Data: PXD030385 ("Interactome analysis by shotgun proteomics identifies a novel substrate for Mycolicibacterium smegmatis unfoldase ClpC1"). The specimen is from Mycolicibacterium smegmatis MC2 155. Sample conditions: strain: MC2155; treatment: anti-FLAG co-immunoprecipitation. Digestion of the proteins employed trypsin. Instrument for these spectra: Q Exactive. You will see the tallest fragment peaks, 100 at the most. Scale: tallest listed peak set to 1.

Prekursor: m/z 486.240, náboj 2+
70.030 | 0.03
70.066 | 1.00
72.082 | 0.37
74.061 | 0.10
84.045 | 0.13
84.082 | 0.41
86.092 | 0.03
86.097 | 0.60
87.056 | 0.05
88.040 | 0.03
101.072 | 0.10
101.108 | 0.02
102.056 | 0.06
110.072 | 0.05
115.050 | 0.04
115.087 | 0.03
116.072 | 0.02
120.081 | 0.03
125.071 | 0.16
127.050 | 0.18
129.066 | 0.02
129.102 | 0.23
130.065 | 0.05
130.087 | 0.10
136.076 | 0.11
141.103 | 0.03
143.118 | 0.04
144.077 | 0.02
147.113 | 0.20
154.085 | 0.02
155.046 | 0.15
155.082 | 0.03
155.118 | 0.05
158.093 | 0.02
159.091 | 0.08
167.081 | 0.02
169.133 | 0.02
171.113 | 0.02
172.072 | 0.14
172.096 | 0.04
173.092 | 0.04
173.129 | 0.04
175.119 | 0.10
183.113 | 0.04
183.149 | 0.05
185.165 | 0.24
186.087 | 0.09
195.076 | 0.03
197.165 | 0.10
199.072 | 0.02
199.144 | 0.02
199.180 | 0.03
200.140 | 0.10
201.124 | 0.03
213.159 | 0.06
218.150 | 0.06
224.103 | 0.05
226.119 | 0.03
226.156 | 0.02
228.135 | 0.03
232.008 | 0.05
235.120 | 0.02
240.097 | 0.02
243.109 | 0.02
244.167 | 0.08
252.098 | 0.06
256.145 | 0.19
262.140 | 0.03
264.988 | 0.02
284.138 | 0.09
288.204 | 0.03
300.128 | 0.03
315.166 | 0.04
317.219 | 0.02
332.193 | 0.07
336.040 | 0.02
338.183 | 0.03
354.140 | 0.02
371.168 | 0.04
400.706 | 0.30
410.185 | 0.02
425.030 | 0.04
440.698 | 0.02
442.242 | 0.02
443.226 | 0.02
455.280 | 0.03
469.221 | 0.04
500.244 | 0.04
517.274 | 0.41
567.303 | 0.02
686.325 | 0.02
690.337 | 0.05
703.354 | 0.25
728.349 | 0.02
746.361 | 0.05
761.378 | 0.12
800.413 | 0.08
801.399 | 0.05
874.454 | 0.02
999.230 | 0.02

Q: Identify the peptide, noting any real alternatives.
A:
- GNPWGQNAK [almost certain]

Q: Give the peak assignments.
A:
| m/z | ion |
|---|---|
| 70.07 | imm(P) |
| 84.05 | imm(Q-NH3) |
| 84.08 | imm(K-NH3) |
| 87.06 | imm(N) |
| 101.07 | imm(Q) |
| 101.11 | imm(K) |
| 129.10 | y1-H2O+ |
| 130.09 | y1-NH3+ |
| 144.08 | a2+ |
| 147.11 | y1+ |
| 155.05 | b2-NH3+ |
| 159.09 | imm(W) |
| 172.07 | b2+ |
| 200.14 | y2-H2O+ |
| 201.12 | y2-NH3+ |
| 218.15 | y2+ |
| 252.10 | b3-NH3+ |
| 300.13 | internal GQN |
| 315.17 | y3-NH3+ |
| 332.19 | y3+ |
| 371.17 | internal GQNA |
| 400.71 | y7++ |
| 442.24 | y4-H2O+ |
| 443.23 | y4-NH3+ |
| 469.22 | internal PWGQ |
| 500.24 | y5-NH3+ |
| 517.27 | y5+ |
| 686.33 | y6-NH3+ |
| 703.35 | y6+ |
| 800.41 | y7+ |

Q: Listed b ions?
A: b2.

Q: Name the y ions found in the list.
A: y1, y2, y3, y5, y6 and y7.

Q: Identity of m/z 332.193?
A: The peak at m/z 332.193 comes from y3+, that is, the last 3 residues (NAK), charge 1+.

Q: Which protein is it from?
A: Iron-sulfur-binding reductase (MSMEI_0673, I7FE09), residues 461 to 469.